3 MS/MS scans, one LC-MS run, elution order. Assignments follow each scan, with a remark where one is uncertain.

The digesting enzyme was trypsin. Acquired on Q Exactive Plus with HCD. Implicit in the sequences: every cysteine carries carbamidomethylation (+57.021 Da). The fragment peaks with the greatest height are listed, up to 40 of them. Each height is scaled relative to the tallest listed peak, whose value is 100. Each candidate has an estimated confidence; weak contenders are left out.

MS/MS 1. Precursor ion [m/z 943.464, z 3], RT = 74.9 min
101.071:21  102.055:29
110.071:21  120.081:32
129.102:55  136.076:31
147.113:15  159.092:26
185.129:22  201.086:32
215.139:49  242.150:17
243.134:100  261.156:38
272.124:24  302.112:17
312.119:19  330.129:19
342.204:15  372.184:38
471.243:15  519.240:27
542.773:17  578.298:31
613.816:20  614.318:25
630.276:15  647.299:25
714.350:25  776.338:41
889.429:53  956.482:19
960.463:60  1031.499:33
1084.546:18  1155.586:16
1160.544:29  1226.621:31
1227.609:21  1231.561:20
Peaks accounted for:
- 147.113: y1 +K
- 261.156: y2 +N
- 519.240: y4 +EE
- 647.299: y5 +Q
- 776.338: y6 +E
- 889.429: y7 +L
- 960.463: y8 +A
- 1031.499: y9 +A
- 1160.544: y10 +E
- 243.134: b2 +LE
- 956.482: b8
- 1084.546: b9 +Q
- 542.773: b9++
- 1155.586: b10 +A
- 578.298: b10++
- 1226.621: b11 +A
- 613.816: b11++
- 129.102: y1-H2O
- 372.184: y3-H2O
- 630.276: y5-NH3
- 215.139: a2
- 185.129: internal AL
- 201.086: internal EA
- 242.150: internal LQ
- 272.124: internal AEA
- 312.119: internal EAE-H2O
- 330.129: internal EAE
- 101.071: imm(Q)
- 102.055: imm(E)
- 614.318: b11++ iso1
Putative IDs:
  LEAEKD(+14.02)E(+14.02)LQAALEEAEAALEQEENK, speculative, 25%
  LEAE(+14.02)KD(+14.02)ELQAALEEAEAALEQEENK, speculative, 25%
  LEAE(+14.02)KDE(+14.02)LQAALEEAEAALEQEENK, speculative, 15%
  LEAEK(+14.02)D(+14.02)ELQAALEEAEAALEQEENK, speculative, 10%
Too few site-determining ions to place the modification firmly.

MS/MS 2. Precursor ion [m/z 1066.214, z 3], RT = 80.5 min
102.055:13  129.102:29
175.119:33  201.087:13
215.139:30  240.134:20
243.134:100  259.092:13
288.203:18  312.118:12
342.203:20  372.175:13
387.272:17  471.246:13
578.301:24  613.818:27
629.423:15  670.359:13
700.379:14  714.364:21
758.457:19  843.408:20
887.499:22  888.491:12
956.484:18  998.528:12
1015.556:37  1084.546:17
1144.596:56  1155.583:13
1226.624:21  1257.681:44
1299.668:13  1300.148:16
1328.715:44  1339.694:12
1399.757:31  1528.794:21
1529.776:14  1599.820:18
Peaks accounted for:
- 175.119: y1 +R
- 288.203: y2 +L
- 387.272: y3 +V
- 758.457: y6 +ENK
- 887.499: y7 +E
- 1015.556: y8 +Q
- 1144.596: y9 +E
- 1257.681: y10 +L
- 1328.715: y11 +A
- 1399.757: y12 +A
- 700.379: y12++
- 1528.794: y13 +E
- 1599.820: y14 +A
- 243.134: b2 +LE
- 714.364: b6
- 843.408: b7 +E
- 956.484: b8 +L
- 1084.546: b9 +Q
- 1155.583: b10 +A
- 578.301: b10++
- 1226.624: b11 +A
- 613.818: b11++
- 1339.694: b12 +L
- 670.359: b12++
- 998.528: y8-NH3
- 215.139: a2
- 201.087: internal EA
- 259.092: internal D(+14.02)E
- 372.175: internal D(+14.02)EL
- 102.055: imm(E)
Putative IDs:
  LEAE(+14.02)KD(+14.02)ELQAALEEAEAALEQEENKVLR, speculative, 35%
  LEAE(+14.02)K(+14.02)DELQAALEEAEAALEQEENKVLR, speculative, 25%
  LEAEK(+14.02)D(+14.02)ELQAALEEAEAALEQEENKVLR, speculative, 15%
  LEAEKD(+14.02)E(+14.02)LQAALEEAEAALEQEENKVLR, speculative, 5%
Too few site-determining ions to place the modification firmly.

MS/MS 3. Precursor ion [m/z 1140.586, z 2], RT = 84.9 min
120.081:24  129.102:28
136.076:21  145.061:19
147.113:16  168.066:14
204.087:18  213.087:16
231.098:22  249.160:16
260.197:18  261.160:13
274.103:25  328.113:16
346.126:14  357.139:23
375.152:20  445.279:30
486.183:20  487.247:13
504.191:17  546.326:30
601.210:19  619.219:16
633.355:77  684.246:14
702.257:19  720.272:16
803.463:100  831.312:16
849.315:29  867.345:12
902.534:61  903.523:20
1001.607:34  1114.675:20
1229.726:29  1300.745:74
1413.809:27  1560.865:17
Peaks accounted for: no ion series assigned
Putative IDs: no peptide assigned